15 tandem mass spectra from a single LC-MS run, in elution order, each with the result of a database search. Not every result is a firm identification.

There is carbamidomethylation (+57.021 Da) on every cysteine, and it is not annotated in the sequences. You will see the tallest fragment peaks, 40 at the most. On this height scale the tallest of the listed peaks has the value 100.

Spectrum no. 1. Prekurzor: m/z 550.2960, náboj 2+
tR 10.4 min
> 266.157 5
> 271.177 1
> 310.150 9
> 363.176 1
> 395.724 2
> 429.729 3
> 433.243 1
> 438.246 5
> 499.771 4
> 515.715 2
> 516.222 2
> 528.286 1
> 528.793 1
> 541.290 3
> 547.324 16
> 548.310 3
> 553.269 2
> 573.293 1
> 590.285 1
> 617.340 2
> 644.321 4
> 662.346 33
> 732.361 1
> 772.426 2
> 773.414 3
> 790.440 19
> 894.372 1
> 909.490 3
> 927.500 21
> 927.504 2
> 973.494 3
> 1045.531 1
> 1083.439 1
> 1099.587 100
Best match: TAHKN(+0.98)GTTLR, probability 0.99
Monoisotopic mass: 1098.5782 Da
What each peak is: 547.32 (y5), 662.35 (y6), 790.44 (y7), 395.72 (y7++), 927.50 (y8), 499.77 (y9++), 310.15 (b3), 438.25 (b4), 553.27 (b5), 271.18 (y2-NH3), 772.43 (y7-H2O), 773.41 (y7-NH3), 909.49 (y8-H2O), 541.29 (prec-H2O++), 1099.59 (prec)

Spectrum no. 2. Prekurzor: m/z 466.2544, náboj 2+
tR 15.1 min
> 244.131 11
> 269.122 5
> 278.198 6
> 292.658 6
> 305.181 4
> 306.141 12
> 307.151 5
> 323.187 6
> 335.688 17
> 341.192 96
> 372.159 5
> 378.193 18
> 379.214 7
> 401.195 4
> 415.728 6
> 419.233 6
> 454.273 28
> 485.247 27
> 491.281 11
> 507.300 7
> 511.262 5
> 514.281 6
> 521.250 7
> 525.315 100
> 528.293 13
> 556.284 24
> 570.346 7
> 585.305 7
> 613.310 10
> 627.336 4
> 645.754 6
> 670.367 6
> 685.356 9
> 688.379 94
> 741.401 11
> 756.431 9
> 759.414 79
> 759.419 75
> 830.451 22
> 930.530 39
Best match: TAAYALHGK, probability 0.99
Monoisotopic mass: 930.4923 Da
What each peak is: 341.19 (y3), 454.27 (y4), 525.32 (y5), 688.38 (y6), 759.41 (y7), 830.45 (y8), 415.73 (y8++), 244.13 (b3), 485.25 (YALH internal)

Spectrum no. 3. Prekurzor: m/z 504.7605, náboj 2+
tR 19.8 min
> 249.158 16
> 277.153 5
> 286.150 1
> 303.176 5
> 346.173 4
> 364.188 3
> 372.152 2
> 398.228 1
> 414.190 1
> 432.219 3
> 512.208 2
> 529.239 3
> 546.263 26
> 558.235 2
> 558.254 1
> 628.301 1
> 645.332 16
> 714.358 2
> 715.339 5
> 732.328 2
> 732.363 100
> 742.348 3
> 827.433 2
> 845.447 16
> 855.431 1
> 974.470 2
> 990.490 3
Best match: YLSVNEQR, probability 0.99
Monoisotopic mass: 1007.5036 Da
What each peak is: 303.18 (y2), 432.22 (y3), 546.26 (y4), 645.33 (y5), 732.36 (y6), 845.45 (y7), 277.15 (b2), 364.19 (b3), 286.15 (y2-NH3), 529.24 (y4-NH3), 628.30 (y5-NH3), 714.36 (y6-H2O), 715.34 (y6-NH3), 827.43 (y7-H2O), 346.17 (b3-H2O), 249.16 (a2), 372.15 (NEQ internal)

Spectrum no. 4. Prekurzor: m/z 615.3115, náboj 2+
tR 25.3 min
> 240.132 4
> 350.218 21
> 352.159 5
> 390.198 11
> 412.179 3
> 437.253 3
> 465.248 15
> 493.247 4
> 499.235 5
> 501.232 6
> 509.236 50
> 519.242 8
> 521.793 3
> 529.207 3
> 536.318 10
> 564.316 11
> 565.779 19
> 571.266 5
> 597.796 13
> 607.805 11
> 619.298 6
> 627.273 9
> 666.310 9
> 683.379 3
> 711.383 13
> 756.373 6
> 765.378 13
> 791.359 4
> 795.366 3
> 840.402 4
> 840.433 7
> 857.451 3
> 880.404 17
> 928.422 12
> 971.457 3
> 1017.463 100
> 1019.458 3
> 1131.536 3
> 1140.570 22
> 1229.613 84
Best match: VLHDVFEKGDA, probability 0.99
Monoisotopic mass: 1228.6088 Da
What each peak is: 390.20 (y4), 519.24 (y5), 666.31 (y6), 765.38 (y7), 880.40 (y8), 1017.46 (y9), 509.24 (y9++), 565.78 (y10++), 350.22 (b3), 465.25 (b4), 564.32 (b5), 711.38 (b6), 840.43 (b7), 1140.57 (b10), 501.23 (y5-H2O), 437.25 (a4), 536.32 (a5), 1229.61 (prec), 352.16 (HDV internal)

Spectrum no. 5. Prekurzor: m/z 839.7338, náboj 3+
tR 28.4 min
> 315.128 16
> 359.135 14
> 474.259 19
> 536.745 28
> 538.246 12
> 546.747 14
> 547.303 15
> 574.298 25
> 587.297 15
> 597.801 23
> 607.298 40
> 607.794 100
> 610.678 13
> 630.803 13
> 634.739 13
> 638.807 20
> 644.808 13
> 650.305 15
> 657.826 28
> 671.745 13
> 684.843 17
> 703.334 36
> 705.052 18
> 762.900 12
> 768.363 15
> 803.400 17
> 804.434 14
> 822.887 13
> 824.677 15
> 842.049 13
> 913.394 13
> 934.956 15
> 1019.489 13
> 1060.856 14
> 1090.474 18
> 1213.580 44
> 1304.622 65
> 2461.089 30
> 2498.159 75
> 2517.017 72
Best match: KAMEQQN(+0.98)GTTLTPDQAVEQGVDR, probability 0.70 or KAMEQQ(+0.98)NGTTLTPDQAVEQGVDR, probability 0.10 or KAMEQ(+0.98)QNGTTLTPDQAVEQGVDR, probability 0.10
Localization is not certain.
What each peak is, assuming the first: 574.30 (y5), 703.33 (y6), 1213.58 (y11), 607.30 (y11++), 657.83 (y12++), 1090.47 (b10), 1304.62 (b12), 822.89 (b15++), 536.75 (b10-H2O++)

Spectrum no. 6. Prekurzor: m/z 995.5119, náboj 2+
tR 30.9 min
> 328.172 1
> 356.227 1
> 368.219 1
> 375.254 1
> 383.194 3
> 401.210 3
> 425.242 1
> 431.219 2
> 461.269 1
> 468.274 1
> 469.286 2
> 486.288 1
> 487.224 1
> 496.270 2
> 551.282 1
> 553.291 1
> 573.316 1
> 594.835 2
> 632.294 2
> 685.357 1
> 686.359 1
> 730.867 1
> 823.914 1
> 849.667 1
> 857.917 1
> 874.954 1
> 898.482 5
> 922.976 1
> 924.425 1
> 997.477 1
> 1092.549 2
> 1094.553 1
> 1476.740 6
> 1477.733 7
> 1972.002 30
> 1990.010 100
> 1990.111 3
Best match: ELTGIGPMVGHNVSHSNIK, probability 0.90
Monoisotopic mass: 1989.0102 Da
What each peak is: 461.27 (y4), 685.36 (y6), 1476.74 (y14), 823.91 (y16++), 401.21 (b4), 898.48 (b9), 1092.55 (b11), 356.23 (y3-H2O), 383.19 (b4-H2O), 496.27 (b5-H2O), 553.29 (b6-H2O), 1990.01 (prec), 1477.73 (y14 isotope)

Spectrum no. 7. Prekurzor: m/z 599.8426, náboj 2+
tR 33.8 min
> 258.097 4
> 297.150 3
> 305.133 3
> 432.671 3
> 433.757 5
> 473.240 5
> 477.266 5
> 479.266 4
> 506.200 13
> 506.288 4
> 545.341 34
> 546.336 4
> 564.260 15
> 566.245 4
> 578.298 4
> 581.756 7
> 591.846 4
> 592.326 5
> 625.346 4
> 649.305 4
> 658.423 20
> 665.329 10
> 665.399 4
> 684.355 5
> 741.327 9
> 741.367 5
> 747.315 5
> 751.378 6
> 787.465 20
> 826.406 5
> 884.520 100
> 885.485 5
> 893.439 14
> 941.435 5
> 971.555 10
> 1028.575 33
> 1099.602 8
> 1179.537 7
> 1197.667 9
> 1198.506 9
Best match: VAGSPEIGLISR, probability 0.99
Monoisotopic mass: 1197.6717 Da
What each peak is: 545.34 (y5), 658.42 (y6), 787.47 (y7), 884.52 (y8), 971.56 (y9), 1028.58 (y10), 1099.60 (y11), 433.76 (y8-H2O++)

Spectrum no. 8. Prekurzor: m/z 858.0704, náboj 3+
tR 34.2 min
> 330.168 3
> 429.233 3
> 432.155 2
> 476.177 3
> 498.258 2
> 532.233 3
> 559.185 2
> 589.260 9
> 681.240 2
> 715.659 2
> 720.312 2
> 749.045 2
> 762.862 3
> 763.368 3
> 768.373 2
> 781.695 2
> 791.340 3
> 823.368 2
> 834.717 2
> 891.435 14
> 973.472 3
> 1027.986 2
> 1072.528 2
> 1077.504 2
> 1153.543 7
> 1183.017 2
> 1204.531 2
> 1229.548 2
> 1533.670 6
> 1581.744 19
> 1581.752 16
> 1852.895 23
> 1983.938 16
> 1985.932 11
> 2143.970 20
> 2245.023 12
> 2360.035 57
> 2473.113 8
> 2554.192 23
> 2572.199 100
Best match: VLDTCMATVGAVSNPDHMNQNLGK, probability 0.90
Monoisotopic mass: 2571.1880 Da
What each peak is: 1153.54 (y10), 762.86 (y14++), 1581.74 (y15), 891.44 (y17++), 1852.90 (y18), 1983.94 (y19), 2143.97 (y20), 2245.02 (y21), 2360.04 (y22), 2473.11 (y23), 429.23 (b4), 589.26 (b5), 720.31 (b6), 791.34 (b7), 1204.53 (b23-H2O++), 2572.20 (prec), 330.17 (LDT internal), 763.37 (y14++ isotope)

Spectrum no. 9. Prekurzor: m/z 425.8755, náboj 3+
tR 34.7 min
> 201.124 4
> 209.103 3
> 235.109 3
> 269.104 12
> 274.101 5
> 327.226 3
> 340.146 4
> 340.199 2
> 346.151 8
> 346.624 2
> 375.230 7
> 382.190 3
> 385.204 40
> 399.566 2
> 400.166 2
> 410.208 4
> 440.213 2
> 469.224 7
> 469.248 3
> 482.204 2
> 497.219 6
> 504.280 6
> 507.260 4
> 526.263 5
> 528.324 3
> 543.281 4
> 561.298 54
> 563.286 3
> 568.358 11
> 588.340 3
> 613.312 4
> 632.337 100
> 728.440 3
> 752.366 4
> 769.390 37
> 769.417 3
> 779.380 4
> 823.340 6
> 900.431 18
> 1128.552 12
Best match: FDLMHAGESIR, probability 0.99
Monoisotopic mass: 1274.6078 Da
What each peak is: 375.23 (y3), 504.28 (y4), 561.30 (y5), 632.34 (y6), 769.39 (y7), 385.20 (y7++), 900.43 (y8), 507.26 (y9++), 1128.55 (y10), 543.28 (y5-H2O), 752.37 (y7-NH3), 235.11 (a2), 201.12 (SI internal), 209.10 (HA internal), 274.10 (GES internal), 340.15 (MHA internal), 382.19 (LMH internal), 497.22 (DLMH internal)

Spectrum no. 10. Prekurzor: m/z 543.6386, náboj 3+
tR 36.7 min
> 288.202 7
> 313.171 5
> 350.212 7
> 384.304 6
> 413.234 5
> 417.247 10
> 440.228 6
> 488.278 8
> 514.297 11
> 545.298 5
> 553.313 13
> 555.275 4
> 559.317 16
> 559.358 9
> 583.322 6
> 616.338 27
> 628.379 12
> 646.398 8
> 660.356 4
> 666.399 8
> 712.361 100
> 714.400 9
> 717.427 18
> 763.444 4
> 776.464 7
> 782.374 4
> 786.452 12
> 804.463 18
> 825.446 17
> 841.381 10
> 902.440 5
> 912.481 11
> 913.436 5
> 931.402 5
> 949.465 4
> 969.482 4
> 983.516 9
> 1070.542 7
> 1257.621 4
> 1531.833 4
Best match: KVAIFSASIDT(-18.01)PIER, probability 0.35 or KVALFSASIDT(-18.01)PIER, probability 0.35 or KVAIFSASID(-18.01)TPIER, probability 0.15
What each peak is, assuming the first: 417.25 (y3), 514.30 (y4), 712.36 (y6), 825.45 (y7), 413.23 (y7++), 912.48 (y8), 983.52 (y9), 1070.54 (y10), 559.36 (b5), 646.40 (b6), 717.43 (b7), 804.46 (b8), 628.38 (b6-H2O), 350.21 (b7-H2O++), 786.45 (b8-H2O), 776.46 (a8)

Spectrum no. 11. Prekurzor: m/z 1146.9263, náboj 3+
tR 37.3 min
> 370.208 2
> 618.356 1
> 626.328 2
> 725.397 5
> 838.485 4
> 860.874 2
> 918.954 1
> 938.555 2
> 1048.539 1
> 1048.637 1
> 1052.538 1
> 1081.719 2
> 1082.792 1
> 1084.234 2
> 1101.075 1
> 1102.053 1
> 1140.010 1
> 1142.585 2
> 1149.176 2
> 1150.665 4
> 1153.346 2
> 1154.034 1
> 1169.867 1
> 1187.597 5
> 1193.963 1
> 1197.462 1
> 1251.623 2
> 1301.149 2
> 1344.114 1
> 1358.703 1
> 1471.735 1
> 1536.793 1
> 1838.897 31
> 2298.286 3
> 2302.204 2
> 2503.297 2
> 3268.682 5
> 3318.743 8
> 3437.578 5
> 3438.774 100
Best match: VAQAQQVIVEATPVTASGCVRPVENTN(+0.98)CLVVK, probability 0.40 or VAQAQQVIVEATPVTASGCVRPVEN(+0.98)TNCLVVK, probability 0.35 or something unlisted, probability 0.25
Localization is not certain.
What each peak is, assuming the first: 618.36 (y5), 1052.54 (y19++), 1101.08 (y20++), 1251.62 (y23++), 1301.15 (y24++), 3268.68 (y30), 370.21 (b4), 626.33 (b6), 725.40 (b7), 838.49 (b8), 1142.59 (y21-H2O++), 3438.77 (prec)

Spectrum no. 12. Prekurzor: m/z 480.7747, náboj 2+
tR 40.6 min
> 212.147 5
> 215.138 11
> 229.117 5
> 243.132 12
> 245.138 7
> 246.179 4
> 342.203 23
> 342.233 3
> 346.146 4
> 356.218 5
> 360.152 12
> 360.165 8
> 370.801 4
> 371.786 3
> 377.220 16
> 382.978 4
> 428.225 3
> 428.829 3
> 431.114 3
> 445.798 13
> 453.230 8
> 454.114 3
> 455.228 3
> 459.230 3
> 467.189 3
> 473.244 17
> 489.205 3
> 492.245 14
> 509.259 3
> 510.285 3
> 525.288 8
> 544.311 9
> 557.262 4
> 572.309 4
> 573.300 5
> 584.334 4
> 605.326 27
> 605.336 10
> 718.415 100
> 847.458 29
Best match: LELLDMVK, probability 0.99
Monoisotopic mass: 959.5362 Da
What each peak is: 246.18 (y2), 377.22 (y3), 492.25 (y4), 605.34 (y5), 718.42 (y6), 847.46 (y7), 243.13 (b2), 356.22 (b3), 584.33 (b5), 215.14 (a2), 229.12 (LD internal), 342.20 (LLD internal), 473.24 (LLDM internal)

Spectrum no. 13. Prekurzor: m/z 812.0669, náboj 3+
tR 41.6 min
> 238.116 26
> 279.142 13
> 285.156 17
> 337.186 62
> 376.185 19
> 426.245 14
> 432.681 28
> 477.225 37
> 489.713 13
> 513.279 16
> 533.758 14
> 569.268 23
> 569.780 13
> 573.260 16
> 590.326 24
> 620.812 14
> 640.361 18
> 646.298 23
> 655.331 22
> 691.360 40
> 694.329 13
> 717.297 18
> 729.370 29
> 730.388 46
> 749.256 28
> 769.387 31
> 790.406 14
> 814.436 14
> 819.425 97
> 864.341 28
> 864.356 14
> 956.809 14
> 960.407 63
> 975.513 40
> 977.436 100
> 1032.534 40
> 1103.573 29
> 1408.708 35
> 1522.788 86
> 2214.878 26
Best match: MDFENQVIPASVAGGVGATLTN(+0.98)GGK, probability 0.85 or something unlisted, probability 0.15
Monoisotopic mass: 2433.1846 Da
What each peak is: 376.19 (y4), 477.23 (y5), 590.33 (y6), 691.36 (y7), 819.43 (y9), 975.51 (y11), 1032.53 (y12), 1103.57 (y13), 729.37 (y17++), 864.36 (b7), 977.44 (b8), 337.19 (y7-H2O++), 960.41 (b8-NH3), 285.16 (VAGG internal)

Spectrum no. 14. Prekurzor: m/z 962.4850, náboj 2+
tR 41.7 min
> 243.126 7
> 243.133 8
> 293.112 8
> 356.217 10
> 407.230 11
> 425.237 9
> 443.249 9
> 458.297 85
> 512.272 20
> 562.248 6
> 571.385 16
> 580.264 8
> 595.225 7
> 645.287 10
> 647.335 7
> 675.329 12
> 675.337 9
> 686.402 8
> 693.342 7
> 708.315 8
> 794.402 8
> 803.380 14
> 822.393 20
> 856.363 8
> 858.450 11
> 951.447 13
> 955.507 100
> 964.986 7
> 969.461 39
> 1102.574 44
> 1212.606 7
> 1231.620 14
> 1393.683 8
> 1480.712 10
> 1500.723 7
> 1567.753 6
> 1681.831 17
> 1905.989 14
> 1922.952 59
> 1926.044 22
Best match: ELLSSYQ(+0.98)FPGDDIPITK, probability 0.70 or ELLSSYQFPGDDIPITK isolated at M+1, probability 0.25
The extra dalton could be deamidation or an isotope peak.
What each peak is, assuming the first: 458.30 (y4), 571.39 (y5), 686.40 (y6), 858.45 (y8), 955.51 (y9), 1102.57 (y10), 1231.62 (y11), 1681.83 (y15), 243.13 (b2), 356.22 (b3), 443.25 (b4), 693.34 (b6), 822.39 (b7), 969.46 (b8), 425.24 (b4-H2O), 512.27 (b5-H2O), 675.34 (b6-H2O), 951.45 (b8-H2O), 293.11 (YQ(+0.98) internal)

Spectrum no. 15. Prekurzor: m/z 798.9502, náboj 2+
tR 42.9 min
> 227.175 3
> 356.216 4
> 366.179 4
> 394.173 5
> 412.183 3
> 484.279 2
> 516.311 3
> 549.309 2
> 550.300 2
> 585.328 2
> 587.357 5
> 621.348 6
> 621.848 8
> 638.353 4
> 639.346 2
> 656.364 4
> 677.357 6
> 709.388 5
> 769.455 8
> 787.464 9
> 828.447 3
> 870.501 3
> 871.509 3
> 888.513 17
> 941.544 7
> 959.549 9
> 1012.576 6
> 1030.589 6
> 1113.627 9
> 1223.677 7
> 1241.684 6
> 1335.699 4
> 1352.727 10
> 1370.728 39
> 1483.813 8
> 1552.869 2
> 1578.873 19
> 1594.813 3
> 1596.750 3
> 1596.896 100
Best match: IIEQT(-18.01)AATSLADILR, probability 0.85 or something unlisted, probability 0.15
Monoisotopic mass: 1595.8883 Da
What each peak is: 516.31 (y4), 587.36 (y5), 787.46 (y7), 888.51 (y8), 959.55 (y9), 1030.59 (y10), 1113.63 (y11), 1241.68 (y12), 621.35 (y12++), 1370.73 (y13), 1483.81 (y14), 227.18 (b2), 356.22 (b3), 484.28 (b4), 638.35 (b6), 709.39 (b7), 769.46 (y7-H2O), 870.50 (y8-H2O), 941.54 (y9-H2O), 1012.58 (y10-H2O), 1223.68 (y12-H2O), 1352.73 (y13-H2O), 677.36 (y13-NH3++), 549.31 (b5-H2O), 1596.90 (prec), 412.18 (EQT(-18.01)A internal), 621.85 (y12++ isotope), 871.51 (y8-H2O isotope)

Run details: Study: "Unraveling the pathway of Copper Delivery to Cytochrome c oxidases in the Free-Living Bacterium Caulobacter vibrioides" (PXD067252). This one is from Caulobacter vibrioides NA1000. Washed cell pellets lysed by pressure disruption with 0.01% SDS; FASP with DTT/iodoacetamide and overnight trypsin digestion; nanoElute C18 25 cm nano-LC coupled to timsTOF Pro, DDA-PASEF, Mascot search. Peptides were produced with trypsin as the protease. The instrument used was timsTOF Pro.